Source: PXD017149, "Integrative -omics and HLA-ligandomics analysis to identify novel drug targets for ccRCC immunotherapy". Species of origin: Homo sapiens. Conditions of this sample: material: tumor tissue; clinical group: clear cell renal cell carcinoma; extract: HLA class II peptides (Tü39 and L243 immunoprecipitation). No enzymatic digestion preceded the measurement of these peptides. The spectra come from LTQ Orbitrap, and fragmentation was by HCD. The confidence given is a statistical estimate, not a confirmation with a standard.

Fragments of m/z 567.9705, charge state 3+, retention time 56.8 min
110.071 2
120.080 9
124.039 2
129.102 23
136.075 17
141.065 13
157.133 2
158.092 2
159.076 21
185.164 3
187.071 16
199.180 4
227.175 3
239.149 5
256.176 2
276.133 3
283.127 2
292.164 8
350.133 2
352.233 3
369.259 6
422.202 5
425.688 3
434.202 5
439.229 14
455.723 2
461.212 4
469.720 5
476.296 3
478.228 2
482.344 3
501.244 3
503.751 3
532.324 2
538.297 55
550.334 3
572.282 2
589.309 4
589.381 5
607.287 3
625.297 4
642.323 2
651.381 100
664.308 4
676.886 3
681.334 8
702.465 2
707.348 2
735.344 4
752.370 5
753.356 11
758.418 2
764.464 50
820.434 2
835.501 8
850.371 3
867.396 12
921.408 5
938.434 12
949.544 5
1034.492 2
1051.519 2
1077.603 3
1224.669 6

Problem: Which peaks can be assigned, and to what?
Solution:
| m/z | ion |
|---|---|
| 283.127 | y2 +YT |
| 439.229 | y3 +R |
| 538.297 | y4 +V |
| 651.381 | y5 +L |
| 764.464 | y6 +L |
| 835.501 | y7 +A |
| 949.544 | y8 +N |
| 1077.603 | y9 +Q |
| 1224.669 | y10 +F |
| 676.886 | y11^2+ +K |
| 758.418 | y12^2+ +Y |
| 187.071 | b2 +GE |
| 350.133 | b3 +Y |
| 478.228 | b4 +K |
| 625.297 | b5 +F |
| 753.356 | b6 +Q |
| 867.396 | b7 +N |
| 434.202 | b7^2+ |
| 938.434 | b8 +A |
| 469.720 | b8^2+ |
| 1051.519 | b9 +L |
| 422.202 | y3-NH3 |
| 607.287 | b5-H2O |
| 735.344 | b6-H2O |
| 850.371 | b7-NH3 |
| 425.688 | b7-NH3^2+ |
| 921.408 | b8-NH3 |
| 1034.492 | b9-NH3 |
| 159.076 | a2 |
| 199.180 | int(LL-CO) |
| 227.175 | int(LL) |
| 256.176 | int(VR) |
| 276.133 | int(FQ) |
| 292.164 | int(YK) |
| 369.259 | int(LVR) |
| 461.212 | int(FQNA) |
| 482.344 | int(LLVR) |
| 532.324 | int(LVRY) |
| 120.080 | imm F |
| 136.075 | imm Y |

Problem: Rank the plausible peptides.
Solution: GEYKFQNALLVRYT
Match probability: 0.99